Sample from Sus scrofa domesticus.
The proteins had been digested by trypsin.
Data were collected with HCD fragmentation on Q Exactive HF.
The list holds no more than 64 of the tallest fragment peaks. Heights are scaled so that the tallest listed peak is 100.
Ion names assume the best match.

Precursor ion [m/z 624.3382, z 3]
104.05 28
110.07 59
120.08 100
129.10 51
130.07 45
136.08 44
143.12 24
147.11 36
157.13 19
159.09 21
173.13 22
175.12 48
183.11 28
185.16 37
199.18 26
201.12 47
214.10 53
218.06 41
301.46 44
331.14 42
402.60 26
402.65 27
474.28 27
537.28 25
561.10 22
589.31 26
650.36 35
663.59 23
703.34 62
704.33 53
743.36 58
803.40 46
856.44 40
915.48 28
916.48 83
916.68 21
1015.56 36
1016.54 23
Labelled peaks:
159.09: Imm-W
175.12: y1+
474.28: y3+
589.31: y4+
704.33: y5+
743.36: b7+
803.40: y6+
856.44: b8+
916.48: y7+
1015.56: y8+
Match: KVQSDGQIVLVDDWIR
Certainty: 99%
Explained intensity: 30%; Bond coverage: 8 of 15; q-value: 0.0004; Measured neutral mass: 1869.993 Da; Stretches of unproven order: K1-Q7, W14-I15